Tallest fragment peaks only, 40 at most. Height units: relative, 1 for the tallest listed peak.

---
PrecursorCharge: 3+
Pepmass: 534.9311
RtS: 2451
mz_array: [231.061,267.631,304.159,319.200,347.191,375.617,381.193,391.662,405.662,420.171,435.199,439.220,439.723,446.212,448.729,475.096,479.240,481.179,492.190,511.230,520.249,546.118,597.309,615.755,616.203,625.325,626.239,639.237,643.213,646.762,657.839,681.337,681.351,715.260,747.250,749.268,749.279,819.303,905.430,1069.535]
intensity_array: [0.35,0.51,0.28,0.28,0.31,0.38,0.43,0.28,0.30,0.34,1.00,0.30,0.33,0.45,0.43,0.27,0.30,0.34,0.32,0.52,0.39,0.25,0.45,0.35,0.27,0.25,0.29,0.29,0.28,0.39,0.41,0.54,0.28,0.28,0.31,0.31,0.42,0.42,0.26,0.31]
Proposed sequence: IMHEIPNSFVMER, 90%
Modified residues: none; Calculated mass: 1601.7694 Da; Share of listed intensity explained: 18%; Backbone bonds with an ion: 4 of 12
Peak assignments:
304.159: y(2) +ER
435.199: y(3) +M
681.337: y(5) +FV
511.230: b(4)
905.430: b(8)-NH3

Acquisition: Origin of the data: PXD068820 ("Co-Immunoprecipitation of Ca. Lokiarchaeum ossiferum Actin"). Sample origin: Candidatus Lokiarchaeum ossiferum. Recorded for this sample: material: formaldehyde-crosslinked cell lysate; treatment: anti-Lokiactin antibody pull-down; extract: immunoprecipitation, on-bead digest. The proteins had been digested by trypsin. Instrument used: timsTOF HT.